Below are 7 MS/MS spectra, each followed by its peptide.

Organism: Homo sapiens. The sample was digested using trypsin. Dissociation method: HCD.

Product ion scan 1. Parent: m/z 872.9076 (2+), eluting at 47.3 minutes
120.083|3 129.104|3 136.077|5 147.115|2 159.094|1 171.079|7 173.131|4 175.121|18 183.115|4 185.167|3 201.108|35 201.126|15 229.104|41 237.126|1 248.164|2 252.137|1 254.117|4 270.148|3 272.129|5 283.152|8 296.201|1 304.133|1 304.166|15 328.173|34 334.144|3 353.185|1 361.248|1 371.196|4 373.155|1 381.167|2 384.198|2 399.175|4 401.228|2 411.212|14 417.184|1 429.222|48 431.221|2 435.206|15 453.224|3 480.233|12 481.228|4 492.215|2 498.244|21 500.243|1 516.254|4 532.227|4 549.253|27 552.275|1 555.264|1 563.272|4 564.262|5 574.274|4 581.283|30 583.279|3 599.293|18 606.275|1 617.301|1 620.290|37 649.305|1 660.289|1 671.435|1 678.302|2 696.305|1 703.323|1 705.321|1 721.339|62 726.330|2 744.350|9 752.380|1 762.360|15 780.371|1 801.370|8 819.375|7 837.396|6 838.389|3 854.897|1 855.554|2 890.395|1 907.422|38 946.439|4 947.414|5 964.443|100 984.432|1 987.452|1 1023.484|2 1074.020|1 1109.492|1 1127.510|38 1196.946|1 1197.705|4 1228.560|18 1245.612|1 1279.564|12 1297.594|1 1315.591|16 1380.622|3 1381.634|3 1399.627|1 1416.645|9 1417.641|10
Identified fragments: 175.121 y1 | 304.166 y2 | 435.206 y3 | 549.253 y4 | 620.290 y5 | 721.339 y6 | 907.422 y7 | 964.443 y8 | 1127.510 y9 | 564.262 y9^2 | 1228.560 y10 | 1315.591 y11 | 563.272 b10^2 | 532.227 y4-NH3 | 703.323 y6-H2O | 890.395 y7-NH3 | 946.439 y8-H2O | 947.414 y8-NH3 | 1109.492 y9-H2O | 606.275 y10-NH3^2 | 500.243 b5-NH3 | 136.077 immonium Y | 159.094 immonium W
Best hit: [+42.0106]-TSAKSTYGWTANMER [0.90]; TSAK[+42.0106]STYGWTANMER [0.05]
The doubt is over which residue is modified.

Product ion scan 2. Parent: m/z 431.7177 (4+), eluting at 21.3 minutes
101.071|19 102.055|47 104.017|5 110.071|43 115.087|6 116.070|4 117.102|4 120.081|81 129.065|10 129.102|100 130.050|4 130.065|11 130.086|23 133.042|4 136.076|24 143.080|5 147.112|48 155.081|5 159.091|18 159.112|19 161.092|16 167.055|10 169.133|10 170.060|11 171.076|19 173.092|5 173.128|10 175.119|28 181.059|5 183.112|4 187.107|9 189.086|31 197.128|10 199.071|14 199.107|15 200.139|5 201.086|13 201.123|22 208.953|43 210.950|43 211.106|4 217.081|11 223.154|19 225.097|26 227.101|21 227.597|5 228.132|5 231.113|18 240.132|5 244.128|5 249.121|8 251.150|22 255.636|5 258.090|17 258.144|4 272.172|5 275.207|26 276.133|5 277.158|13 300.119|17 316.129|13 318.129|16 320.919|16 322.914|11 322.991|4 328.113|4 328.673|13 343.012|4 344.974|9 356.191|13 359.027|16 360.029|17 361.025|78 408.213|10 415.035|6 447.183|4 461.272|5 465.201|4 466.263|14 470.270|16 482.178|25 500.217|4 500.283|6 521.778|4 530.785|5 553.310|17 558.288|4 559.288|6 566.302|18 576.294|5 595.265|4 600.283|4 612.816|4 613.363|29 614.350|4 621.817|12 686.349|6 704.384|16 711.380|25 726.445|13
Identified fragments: 147.112 y1 | 275.207 y2 | 461.272 y4 | 576.294 y5 | 704.384 y6 | 466.263 y8^2 | 530.785 y9^2 | 566.302 y10^2 | 189.086 b2 | 318.129 b3 | 465.201 b4 | 129.102 y1-H2O | 130.086 y1-NH3 | 187.107 y3-NH3^2 | 558.288 y5-H2O | 408.213 y7-NH3^2 | 521.778 y9-H2O^2 | 621.817 y11-NH3^2 | 171.076 b2-H2O | 300.119 b3-H2O | 447.183 b4-H2O | 161.092 a2 | 101.071 immonium Q | 102.055 immonium E | 120.081 immonium F
Best hit: TSEFQAEVQKDADKK [0.99]

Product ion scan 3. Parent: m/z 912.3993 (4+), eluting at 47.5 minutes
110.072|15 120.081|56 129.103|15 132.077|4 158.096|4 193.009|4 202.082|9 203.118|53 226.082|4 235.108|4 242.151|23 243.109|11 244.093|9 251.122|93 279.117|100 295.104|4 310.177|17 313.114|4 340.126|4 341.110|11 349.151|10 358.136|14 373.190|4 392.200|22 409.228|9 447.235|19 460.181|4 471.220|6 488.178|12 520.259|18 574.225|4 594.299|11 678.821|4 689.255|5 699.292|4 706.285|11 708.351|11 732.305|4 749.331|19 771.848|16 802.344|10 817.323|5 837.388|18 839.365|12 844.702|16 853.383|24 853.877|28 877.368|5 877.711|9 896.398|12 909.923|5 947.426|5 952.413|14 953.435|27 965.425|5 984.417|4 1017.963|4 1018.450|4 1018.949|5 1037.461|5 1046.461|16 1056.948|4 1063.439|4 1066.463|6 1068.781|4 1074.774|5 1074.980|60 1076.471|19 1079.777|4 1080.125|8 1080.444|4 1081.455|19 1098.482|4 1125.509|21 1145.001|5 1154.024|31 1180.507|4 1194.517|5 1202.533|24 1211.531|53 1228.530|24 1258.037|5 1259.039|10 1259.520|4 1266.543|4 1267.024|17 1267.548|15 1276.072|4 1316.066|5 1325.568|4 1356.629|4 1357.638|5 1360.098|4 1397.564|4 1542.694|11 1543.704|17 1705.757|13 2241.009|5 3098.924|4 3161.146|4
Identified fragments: 310.177 y2 | 447.235 y3 | 594.299 y4 | 708.351 y5 | 837.388 y6 | 952.413 y7 | 1081.455 y8 | 1228.530 y9 | 1356.629 y10 | 678.821 y10^2 | 1542.694 y12 | 771.848 y12^2 | 1705.757 y13 | 853.383 y13^2 | 909.923 y14^2 | 953.435 y15^2 | 1017.963 y16^2 | 1046.461 y17^2 | 1074.980 y18^2 | 1125.509 y19^2 | 1154.024 y20^2 | 1211.531 y21^2 | 279.117 b2 | 392.200 b3 | 520.259 b4 | 749.331 b7 | 896.398 b8 | 1397.564 b13 | 129.103 y1-H2O | 1063.439 y8-H2O | 1037.461 y17-H2O^2 | 1066.463 y18-NH3^2 | 1145.001 y20-H2O^2 | 1202.533 y21-H2O^2 | 1266.543 y22-H2O^2 | 1267.024 y22-NH3^2 | 732.305 b7-NH3 | 965.425 b9-H2O | 1080.444 b10-NH3 | 251.122 a2 | 202.082 int. SN | 235.108 int. FS | 242.151 int. IQ | 243.109 int. NQ | 244.093 int. QN[+0.9840] | 349.151 int. FSN | 358.136 int. NQN[+0.9840] | 373.190 int. MIQ | 110.072 immonium H | 120.081 immonium F | 853.877 y13^2 isotope | 1357.638 y10 isotope | 1543.704 y12 isotope
Best hit: FMIQGGDFSNQN[+0.9840]GTGGESIYGEKFEDENFHYK [0.98]

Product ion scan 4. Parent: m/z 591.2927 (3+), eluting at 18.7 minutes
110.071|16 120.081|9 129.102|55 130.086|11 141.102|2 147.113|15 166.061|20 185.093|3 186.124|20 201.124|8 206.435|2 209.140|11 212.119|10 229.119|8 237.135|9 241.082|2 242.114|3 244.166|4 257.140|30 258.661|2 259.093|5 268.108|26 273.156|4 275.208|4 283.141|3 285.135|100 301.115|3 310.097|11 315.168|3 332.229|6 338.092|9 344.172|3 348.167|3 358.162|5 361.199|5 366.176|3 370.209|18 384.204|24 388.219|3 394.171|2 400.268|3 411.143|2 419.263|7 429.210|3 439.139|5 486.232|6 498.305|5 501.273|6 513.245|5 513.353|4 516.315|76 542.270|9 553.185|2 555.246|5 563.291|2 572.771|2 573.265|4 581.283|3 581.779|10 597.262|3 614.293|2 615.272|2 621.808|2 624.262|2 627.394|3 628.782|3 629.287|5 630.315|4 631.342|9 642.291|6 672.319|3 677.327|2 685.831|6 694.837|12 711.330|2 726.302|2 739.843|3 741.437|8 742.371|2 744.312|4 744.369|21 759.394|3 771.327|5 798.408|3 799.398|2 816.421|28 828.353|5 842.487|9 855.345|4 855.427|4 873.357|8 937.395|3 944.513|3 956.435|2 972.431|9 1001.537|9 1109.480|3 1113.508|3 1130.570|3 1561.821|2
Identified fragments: 147.113 y1 | 275.208 y2 | 332.229 y3 | 419.263 y4 | 516.315 y5 | 258.661 y5^2 | 631.342 y6 | 759.394 y7 | 816.421 y8 | 944.513 y9 | 1001.537 y10 | 501.273 y10^2 | 1130.570 y11 | 630.315 y12^2 | 694.837 y13^2 | 744.369 y14^2 | 542.270 y15^3 | 285.135 b2 | 384.204 b3 | 513.245 b4 | 642.291 b5 | 771.327 b6 | 828.353 b7 | 628.782 b11^2 | 129.102 y1-H2O | 130.086 y1-NH3 | 498.305 y5-H2O | 742.371 y7-NH3 | 798.408 y8-H2O | 799.398 y8-NH3 | 621.808 y12-NH3^2 | 685.831 y13-H2O^2 | 257.140 a2 | 614.293 a5 | 185.093 int. PS | 186.124 int. GK | 201.124 int. VE-CO | 209.140 int. HV-CO | 229.119 int. VE | 237.135 int. HV | 241.082 int. EE-H2O | 242.114 int. PSG | 259.093 int. EE | 273.156 int. SGK | 301.115 int. GQD | 315.168 int. EGK | 348.167 int. HVE-H2O | 358.162 int. VEE | 366.176 int. HVE | 370.209 int. PSGK | 429.210 int. KGQD | 110.071 immonium H | 120.081 immonium F
Best hit: FHVEEEGKGQDPSGKK [0.99]

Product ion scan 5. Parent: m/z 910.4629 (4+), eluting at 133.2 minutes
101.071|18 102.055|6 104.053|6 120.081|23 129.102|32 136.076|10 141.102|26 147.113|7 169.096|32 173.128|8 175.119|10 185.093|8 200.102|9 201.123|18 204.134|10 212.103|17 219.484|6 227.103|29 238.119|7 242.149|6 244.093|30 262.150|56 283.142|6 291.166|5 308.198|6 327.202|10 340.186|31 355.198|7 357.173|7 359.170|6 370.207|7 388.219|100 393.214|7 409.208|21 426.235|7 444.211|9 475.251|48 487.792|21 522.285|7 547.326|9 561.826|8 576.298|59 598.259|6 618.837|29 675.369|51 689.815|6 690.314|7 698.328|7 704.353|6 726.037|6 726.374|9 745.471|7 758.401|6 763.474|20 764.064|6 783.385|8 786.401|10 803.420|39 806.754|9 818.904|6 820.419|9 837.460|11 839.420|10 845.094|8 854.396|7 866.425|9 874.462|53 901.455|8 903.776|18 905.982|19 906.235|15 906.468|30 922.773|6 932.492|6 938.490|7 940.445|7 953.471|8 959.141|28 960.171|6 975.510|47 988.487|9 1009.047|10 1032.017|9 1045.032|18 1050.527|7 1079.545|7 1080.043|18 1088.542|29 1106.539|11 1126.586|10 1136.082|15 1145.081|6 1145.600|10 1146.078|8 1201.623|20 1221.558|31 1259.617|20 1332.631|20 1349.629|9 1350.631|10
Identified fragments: 147.113 y1 | 204.134 y2 | 291.166 y3 | 388.219 y4 | 475.251 y5 | 576.298 y6 | 675.369 y7 | 803.420 y8 | 874.462 y9 | 975.510 y10 | 1106.539 y11 | 1221.558 y12 | 1349.629 y13 | 169.096 b2 | 355.198 b4 | 426.235 b5 | 783.385 b9 | 598.259 b12^2 | 698.328 b14^2 | 818.904 b16^2 | 988.487 b19^2 | 1045.032 b20^2 | 1088.542 b21^2 | 726.037 b21^3 | 1145.081 b22^2 | 129.102 y1-H2O | 370.207 y4-H2O | 786.401 y8-NH3 | 393.214 y8-H2O^2 | 1332.631 y13-NH3 | 238.119 b3-H2O | 689.815 b14-NH3^2 | 1079.545 b21-H2O^2 | 1080.043 b21-NH3^2 | 1136.082 b22-H2O^2 | 141.102 a2 | 327.202 a4 | 173.128 int. LS-CO | 185.093 int. PS | 200.102 int. AQ | 201.123 int. LS | 227.103 int. PE | 242.149 int. IQ | 244.093 int. QD | 340.186 int. IPE | 357.173 int. IQD | 101.071 immonium Q | 102.055 immonium E | 104.053 immonium M | 690.314 b14-NH3^2 isotope | 726.374 b21^3 isotope | 1350.631 y13 isotope
Best hit: APSVANVGSHC[+57.0215]DLSLKIPEISIQDMTAQVTSPSGK isolated at M+1 [0.90]

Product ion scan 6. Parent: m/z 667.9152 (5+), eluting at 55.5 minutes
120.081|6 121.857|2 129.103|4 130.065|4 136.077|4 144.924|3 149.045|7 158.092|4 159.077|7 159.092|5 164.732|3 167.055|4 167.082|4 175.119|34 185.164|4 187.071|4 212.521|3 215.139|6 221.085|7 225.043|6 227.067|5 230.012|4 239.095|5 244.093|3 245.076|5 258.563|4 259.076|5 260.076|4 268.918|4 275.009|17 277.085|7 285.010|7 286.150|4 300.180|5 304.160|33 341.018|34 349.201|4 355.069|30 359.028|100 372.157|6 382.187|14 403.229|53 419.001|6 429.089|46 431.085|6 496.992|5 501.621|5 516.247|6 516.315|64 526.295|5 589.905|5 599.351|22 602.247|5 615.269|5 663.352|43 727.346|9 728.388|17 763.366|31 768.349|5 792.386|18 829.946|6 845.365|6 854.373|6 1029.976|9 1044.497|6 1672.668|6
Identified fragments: 175.119 y1 | 304.160 y2 | 403.229 y3 | 516.315 y4 | 663.352 y5 | 792.386 y6 | 187.071 b2 | 244.093 b3 | 602.247 b6 | 845.365 b15^2 | 1029.976 b18^2 | 158.092 y1-NH3 | 286.150 y2-H2O | 599.351 y5-CH4SO | 1672.668 b15-NH3 | 159.077 a2
Best hit: DAGDKDKEQELSEEDKQLQDELEM[+15.9949]LVER [0.90]

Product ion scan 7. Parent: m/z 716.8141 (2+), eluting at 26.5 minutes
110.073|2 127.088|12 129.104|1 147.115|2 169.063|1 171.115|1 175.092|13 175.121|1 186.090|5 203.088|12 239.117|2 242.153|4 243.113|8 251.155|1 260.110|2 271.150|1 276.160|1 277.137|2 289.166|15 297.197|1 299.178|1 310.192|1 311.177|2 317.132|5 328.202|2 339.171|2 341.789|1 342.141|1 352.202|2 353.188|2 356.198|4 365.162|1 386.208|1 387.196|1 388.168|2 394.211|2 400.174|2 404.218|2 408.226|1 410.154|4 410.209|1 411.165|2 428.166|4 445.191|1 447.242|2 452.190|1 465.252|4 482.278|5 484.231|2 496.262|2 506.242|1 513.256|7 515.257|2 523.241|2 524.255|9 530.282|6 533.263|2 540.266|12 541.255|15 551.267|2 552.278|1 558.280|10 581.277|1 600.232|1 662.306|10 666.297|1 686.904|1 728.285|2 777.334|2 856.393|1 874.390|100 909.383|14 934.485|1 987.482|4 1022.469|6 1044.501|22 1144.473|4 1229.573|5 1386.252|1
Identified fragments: 147.115 y1 | 276.160 y2 | 404.218 y3 | 533.263 y4 | 662.306 y5 | 777.334 y6 | 874.390 y7 | 987.482 y8 | 1044.501 y9 | 1229.573 y11 | 203.088 b2 | 260.110 b3 | 388.168 b4 | 445.191 b5 | 558.280 b6 | 129.104 y1-H2O | 386.208 y3-H2O | 387.196 y3-NH3 | 515.257 y4-H2O | 856.393 y7-H2O | 428.166 b5-NH3 | 540.266 b6-H2O | 541.255 b6-NH3 | 175.092 a2 | 530.282 a6 | 171.115 int. GL | 186.090 int. GQ | 243.113 int. GQG | 299.178 int. QGL | 317.132 int. MGQ | 356.198 int. GQGL | 728.285 int. PDEEQE
Best hit: AMGQGLPDEEQEK isolated at M+1 [0.90]